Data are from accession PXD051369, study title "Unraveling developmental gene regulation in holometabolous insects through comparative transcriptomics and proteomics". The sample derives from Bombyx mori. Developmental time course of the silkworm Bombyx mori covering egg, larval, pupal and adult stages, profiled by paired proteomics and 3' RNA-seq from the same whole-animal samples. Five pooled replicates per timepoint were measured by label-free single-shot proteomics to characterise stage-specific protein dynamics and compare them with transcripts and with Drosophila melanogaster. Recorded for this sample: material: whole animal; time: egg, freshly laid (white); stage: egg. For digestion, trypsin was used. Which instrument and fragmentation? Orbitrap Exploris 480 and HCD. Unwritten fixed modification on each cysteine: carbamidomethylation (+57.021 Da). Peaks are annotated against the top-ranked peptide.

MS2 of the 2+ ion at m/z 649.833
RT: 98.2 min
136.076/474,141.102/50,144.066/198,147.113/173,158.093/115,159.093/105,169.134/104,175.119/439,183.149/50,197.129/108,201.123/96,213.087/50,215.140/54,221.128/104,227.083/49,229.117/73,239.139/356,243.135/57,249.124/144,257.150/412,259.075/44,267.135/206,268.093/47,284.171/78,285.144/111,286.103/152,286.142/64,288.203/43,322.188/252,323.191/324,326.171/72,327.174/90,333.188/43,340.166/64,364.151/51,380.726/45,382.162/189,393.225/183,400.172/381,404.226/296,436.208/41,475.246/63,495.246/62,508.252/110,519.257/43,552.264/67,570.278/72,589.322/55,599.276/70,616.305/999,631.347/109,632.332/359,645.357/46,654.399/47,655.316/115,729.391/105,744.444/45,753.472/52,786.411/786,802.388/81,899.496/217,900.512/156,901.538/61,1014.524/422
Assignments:
- 144.066: a1
- 158.093: y1-NH3
- 175.119: y1
- 201.123: ID-CO internal
- 213.087: PD internal
- 229.117: ID internal
- 257.150: a2
- 267.135: b2-H2O
- 285.144: b2
- 286.142: DIG internal
- 326.171: IPD internal
- 333.188: y3
- 382.162: b3-H2O
- 400.172: b3
- 404.226: y4
- 495.246: b4-H2O
- 519.257: y5
- 552.264: b5-H2O
- 570.278: b5
- 599.276: y6-NH3
- 616.305: y6
- 729.391: y7
- 786.411: y8
- 899.496: y9
- 1014.524: y10
Proposed sequence: (+42.01)-EIDIGIPDATGR (confidence 0.45) or other (confidence 0.55)
Neutral mass: 1297.651 Da